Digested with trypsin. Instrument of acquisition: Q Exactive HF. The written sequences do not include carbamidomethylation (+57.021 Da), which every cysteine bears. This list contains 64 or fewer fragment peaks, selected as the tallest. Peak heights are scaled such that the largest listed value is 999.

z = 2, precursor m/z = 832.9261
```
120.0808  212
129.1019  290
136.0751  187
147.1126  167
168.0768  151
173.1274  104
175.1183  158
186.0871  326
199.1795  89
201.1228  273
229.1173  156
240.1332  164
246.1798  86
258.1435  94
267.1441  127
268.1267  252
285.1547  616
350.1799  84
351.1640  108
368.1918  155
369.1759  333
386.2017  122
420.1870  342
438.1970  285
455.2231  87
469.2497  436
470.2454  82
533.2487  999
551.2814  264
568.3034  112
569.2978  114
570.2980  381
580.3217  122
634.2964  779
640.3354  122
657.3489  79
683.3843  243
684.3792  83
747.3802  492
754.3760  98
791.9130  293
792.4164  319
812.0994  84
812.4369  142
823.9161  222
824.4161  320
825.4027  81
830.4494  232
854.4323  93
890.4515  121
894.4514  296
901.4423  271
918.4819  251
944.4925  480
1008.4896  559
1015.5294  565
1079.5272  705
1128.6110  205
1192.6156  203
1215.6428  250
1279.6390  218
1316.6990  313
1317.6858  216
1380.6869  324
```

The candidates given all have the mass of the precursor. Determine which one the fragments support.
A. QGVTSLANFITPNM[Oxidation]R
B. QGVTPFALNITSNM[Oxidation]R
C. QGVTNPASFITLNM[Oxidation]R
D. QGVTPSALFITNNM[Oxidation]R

(A)

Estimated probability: 0.99
Fragment annotation:
imm. F: 120.0808
b2-18: 168.0768
int(VT-28): 173.1274
y1: 175.1183
b2: 186.0871
int(VT): 201.1228
int(GVT-18): 240.1332
int(GVT): 258.1435
b3-18: 267.1441
b3-17: 268.1267
b3: 285.1547
b4-18: 368.1918
b4-17: 369.1759
b4: 386.2017
b5-18: 455.2231
y4-64: 469.2497
y4: 533.2487
b6-18: 568.3034
b6-17: 569.2978
y5-64: 570.2980
y5: 634.2964
b7: 657.3489
y6-64: 683.3843
y6: 747.3802
b8-17: 754.3760
precursor-18^2: 823.9161
precursor-17^2: 824.4161
y7-64: 830.4494
y7: 894.4514
b9-17: 901.4423
y8-64: 944.4925
y8: 1008.4896
y9-64: 1015.5294
y9: 1079.5272
y10-64: 1128.6110
y10: 1192.6156
y11-64: 1215.6428
y11: 1279.6390
y12-64: 1316.6990
y12: 1380.6869